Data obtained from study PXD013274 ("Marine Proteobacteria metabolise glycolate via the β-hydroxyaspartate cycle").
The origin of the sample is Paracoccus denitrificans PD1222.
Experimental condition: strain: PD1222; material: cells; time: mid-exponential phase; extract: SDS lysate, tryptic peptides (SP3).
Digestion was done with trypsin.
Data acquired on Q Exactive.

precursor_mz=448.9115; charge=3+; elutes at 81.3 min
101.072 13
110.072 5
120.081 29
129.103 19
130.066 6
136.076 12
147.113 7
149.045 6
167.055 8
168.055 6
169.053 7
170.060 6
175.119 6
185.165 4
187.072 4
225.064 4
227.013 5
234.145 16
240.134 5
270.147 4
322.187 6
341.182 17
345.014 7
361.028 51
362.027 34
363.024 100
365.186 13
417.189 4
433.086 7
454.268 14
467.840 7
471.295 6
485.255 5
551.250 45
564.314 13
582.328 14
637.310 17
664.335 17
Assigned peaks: 101.072 [immonium Q] | 129.103 [y1-H2O] | 147.113 [y1] | 234.145 [y2] | 240.134 [internal PAA] | 270.147 [b3] | 341.182 [b4] | 365.186 [y3] | 454.268 [b5] | 551.250 [y5] | 564.314 [b6-H2O] | 582.328 [b6] | 664.335 [y6]
Top hit: TPAALQVIGEMSK
Probability: 99%
PTMs: none; Elemental formula: C58H101N15O19S; Intensity explained: 36%; Cleavages seen: 9 of 12; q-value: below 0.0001; Taxon: Paracoccus denitrificans; Stretches of unproven order: T1-A3, G9-E10